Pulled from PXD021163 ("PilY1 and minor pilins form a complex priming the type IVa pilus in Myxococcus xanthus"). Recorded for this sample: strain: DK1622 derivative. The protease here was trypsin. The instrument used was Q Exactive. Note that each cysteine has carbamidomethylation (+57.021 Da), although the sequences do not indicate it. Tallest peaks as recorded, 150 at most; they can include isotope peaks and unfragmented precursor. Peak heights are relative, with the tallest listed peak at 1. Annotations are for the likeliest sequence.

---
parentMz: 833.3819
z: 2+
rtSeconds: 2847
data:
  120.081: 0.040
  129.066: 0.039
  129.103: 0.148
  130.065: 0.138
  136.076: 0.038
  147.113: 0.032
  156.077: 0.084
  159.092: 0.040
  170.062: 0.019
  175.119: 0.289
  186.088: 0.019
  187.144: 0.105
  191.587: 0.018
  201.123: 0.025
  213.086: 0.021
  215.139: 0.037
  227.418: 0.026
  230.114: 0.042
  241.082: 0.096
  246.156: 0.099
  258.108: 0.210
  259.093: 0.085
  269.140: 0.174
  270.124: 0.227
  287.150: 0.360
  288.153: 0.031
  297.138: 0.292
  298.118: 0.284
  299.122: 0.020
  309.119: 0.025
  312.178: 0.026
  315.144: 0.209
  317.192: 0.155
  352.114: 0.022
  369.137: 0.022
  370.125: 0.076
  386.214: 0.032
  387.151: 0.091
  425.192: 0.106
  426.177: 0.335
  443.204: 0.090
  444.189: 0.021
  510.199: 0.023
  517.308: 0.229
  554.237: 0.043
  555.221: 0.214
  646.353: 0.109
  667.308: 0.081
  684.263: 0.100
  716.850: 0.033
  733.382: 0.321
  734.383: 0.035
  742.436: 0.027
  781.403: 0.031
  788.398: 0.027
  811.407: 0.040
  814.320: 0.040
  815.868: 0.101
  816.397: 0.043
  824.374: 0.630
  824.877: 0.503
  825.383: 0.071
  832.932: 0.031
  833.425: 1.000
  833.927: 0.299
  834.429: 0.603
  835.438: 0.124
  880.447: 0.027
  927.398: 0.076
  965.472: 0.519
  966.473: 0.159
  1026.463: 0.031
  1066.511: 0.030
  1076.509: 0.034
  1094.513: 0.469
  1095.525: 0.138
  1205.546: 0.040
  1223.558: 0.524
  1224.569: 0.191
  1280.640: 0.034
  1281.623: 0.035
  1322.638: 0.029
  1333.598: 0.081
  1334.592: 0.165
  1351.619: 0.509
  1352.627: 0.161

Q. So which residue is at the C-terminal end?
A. R = arginine.

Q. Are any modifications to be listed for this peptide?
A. No modifications to list.

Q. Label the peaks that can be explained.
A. 175.119 is y1 +R, 246.156 is y2 +A, 317.192 is y3 +A, 517.308 is y5 +SL, 646.353 is y6 +E, 733.382 is y7 +S, 965.472 is y9 +MT, 1094.513 is y10 +E, 1223.558 is y11 +E, 1351.619 is y12 +Q, 315.144 is b2 +QW, 443.204 is b3 +Q, 1076.509 is y10-H2O, 1205.546 is y11-H2O, 1333.598 is y12-H2O, 1334.592 is y12-NH3, 667.308 is y12-H2O^2, 297.138 is b2-H2O, 298.118 is b2-NH3, 425.192 is b3-H2O, 426.177 is b3-NH3, 554.237 is b4-H2O, 555.221 is b4-NH3, 684.263 is b5-NH3, 814.320 is b6-H2O, 287.150 is a2, 824.374 is prec-H2O^2, 201.123 is int SL, 230.114 is int QE-CO, 241.082 is int EE-H2O, 258.108 is int QE, 259.093 is int EE, 387.151 is int QEE, 444.189 is int WQE, 159.092 is W immonium, 288.153 is a2 M+1, 299.122 is b2-NH3 M+1, 734.383 is y7 M+1, 824.877 is prec-H2O^2 M+1, 825.383 is prec-H2O^2 M+2, 966.473 is y9 M+1, 1095.525 is y10 M+1, 1224.569 is y11 M+1, 1352.627 is y12 M+1

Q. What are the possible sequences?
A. QWQEEMTSESLAAR
Confidence: confident